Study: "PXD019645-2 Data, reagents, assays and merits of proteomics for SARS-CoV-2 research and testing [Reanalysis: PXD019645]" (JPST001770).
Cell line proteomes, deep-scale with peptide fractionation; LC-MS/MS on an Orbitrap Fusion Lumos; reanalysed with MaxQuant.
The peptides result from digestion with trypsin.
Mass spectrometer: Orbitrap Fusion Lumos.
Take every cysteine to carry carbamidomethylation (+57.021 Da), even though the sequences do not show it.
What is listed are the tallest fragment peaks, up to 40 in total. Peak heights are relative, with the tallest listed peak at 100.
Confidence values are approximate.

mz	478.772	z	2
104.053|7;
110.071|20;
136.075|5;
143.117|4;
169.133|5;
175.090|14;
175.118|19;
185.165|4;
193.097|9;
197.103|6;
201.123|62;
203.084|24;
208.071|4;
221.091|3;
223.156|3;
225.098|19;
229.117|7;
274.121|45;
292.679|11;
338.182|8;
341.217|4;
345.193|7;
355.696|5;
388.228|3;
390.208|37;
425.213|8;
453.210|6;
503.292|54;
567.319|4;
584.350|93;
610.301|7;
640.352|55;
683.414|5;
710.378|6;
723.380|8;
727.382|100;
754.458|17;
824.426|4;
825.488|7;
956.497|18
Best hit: MAAVPVAAAR
How sure: 99%
PTMs: none; Formula: C41H73N13O11S; Monoisotopic mass: 955.5273 Da; Matched intensity: 42%; Backbone bonds with an ion: 7 of 9; Neutral mass: 955.529 Da
Fragment annotation: 104.05 [immonium M], 175.09 [a2+], 175.12 [y1+], 203.08 [b2+], 274.12 [b3+], 292.68 [y6++], 388.23 [y4+], 567.32 [y6-NH3+], 584.35 [y6+], 640.35 [b7+], 683.41 [y7+], 754.46 [y8+], 825.49 [y9+]